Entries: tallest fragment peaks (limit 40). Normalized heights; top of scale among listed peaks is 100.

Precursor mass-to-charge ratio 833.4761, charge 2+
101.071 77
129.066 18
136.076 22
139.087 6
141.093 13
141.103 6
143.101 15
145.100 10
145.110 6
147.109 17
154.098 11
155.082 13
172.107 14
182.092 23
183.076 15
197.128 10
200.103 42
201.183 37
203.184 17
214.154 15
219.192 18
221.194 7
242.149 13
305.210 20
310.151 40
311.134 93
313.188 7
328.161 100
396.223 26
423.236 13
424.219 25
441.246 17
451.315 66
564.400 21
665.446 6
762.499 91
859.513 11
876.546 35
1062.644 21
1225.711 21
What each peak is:
451.315  y1
564.400  y2
665.446  y3
762.499  y4
876.546  y5
1062.644  y7
1225.711  y8
200.103  b2
328.161  b3
441.246  b4
859.513  y5-NH3
182.092  b2-H2O
183.076  b2-NH3
310.151  b3-H2O
311.134  b3-NH3
423.236  b4-H2O
424.219  b4-NH3
101.071  a1
172.107  a2
214.154  int(QI-CO)
242.149  int(QI)
313.188  int(AQI)
136.076  immonium Y
305.210  whole tag
Possible sequences:
#1 QAQIYSVNPTLK(+304.21) | almost certain
Modified residues: an iTRAQ 8-plex tag on K12
Calculated monoisotopic mass: 1664.9404 Da
Precursor mass error: -1.7 ppm
Share of listed intensity explained: 78%
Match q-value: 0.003
Precursor neutral mass: 1664.938 Da

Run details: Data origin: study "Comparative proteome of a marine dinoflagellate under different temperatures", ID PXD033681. Source species: Prorocentrum donghaiense. Sample conditions: material: cells; medium: K medium in filtered seawater (30 psu); itraq mix: 19, 22, 25 and 28 °C, two biological replicates each. The peptides come from proteins digested with trypsin. Fragmentation: HCD; instrument: Q Exactive.